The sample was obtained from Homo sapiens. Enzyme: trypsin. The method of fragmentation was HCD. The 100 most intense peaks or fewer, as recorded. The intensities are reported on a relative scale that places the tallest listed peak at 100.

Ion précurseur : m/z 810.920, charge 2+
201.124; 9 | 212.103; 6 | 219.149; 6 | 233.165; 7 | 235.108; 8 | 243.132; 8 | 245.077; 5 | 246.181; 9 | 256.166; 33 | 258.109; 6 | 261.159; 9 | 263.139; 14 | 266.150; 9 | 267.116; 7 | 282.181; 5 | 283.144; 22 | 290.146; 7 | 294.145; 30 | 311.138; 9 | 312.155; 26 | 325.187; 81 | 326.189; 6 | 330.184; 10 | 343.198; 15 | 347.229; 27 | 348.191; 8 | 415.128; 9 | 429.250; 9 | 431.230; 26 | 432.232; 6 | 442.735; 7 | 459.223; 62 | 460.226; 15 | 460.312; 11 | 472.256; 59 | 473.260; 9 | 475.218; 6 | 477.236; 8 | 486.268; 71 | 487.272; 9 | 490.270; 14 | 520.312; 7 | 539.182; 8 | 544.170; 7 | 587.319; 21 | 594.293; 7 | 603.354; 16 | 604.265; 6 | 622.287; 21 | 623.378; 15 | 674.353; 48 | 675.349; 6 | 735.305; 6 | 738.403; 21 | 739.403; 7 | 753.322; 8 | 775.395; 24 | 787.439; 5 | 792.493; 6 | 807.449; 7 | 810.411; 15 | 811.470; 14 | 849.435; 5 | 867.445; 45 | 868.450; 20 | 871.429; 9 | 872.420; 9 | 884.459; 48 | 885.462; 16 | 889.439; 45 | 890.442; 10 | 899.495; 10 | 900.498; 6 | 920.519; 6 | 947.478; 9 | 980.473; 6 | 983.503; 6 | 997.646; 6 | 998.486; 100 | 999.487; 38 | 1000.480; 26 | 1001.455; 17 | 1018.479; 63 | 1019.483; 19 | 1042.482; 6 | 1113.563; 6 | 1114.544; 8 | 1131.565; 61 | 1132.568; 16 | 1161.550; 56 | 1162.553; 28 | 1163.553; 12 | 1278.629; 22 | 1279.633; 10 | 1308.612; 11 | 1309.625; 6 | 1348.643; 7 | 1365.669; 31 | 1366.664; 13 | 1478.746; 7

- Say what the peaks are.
  m/z 290.146: y2 +DR
m/z 486.268: y4 +PV
m/z 587.319: y5 +T
m/z 674.353: y6 +S
m/z 775.395: y7 +T
m/z 889.439: y8 +N
m/z 1018.479: y9 +E
m/z 1131.565: y10 +I
m/z 1278.629: y11 +F
m/z 1365.669: y12 +S
m/z 1478.746: y13 +I
m/z 256.166: b2 +(+43.01)-VI
m/z 343.198: b3 +S
m/z 490.270: b4 +F
m/z 603.354: b5 +I
m/z 947.478: b8 +ENT
m/z 871.429: y8-H2O
m/z 872.420: y8-NH3
m/z 1001.455: y9-NH3
m/z 1113.563: y10-H2O
m/z 1114.544: y10-NH3
m/z 1348.643: y12-NH3
m/z 325.187: b3-H2O
m/z 472.256: b4-H2O
m/z 201.124: internal-IS
m/z 233.165: internal-FI-CO
m/z 235.108: internal-SF
m/z 243.132: internal-IE
m/z 261.159: internal-FI
m/z 312.155: internal-PVD
m/z 330.184: internal-ISF-H2O
m/z 348.191: internal-ISF
m/z 477.236: internal-SFIE
m/z 326.189: b3-H2O 13C
m/z 473.260: b4-H2O 13C
m/z 487.272: y4 13C
m/z 890.442: y8 13C
m/z 1019.483: y9 13C
m/z 1132.568: y10 13C
m/z 1279.633: y11 13C
m/z 1366.664: y12 13C

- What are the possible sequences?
  (+43.01)-VISFIENTSTPVDR 99%

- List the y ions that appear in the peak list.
  y2, y4, y5, y6, y7, y8, y9, y10, y11, y12 and y13.

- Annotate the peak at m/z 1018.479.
  The peak at m/z 1018.479 is y9: the last 9 residues (ENTSTPVDR), charge 1+.

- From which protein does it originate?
  TBC1 domain family member 23 (TBC1D23, Q9NUY8), residues 505 to 518.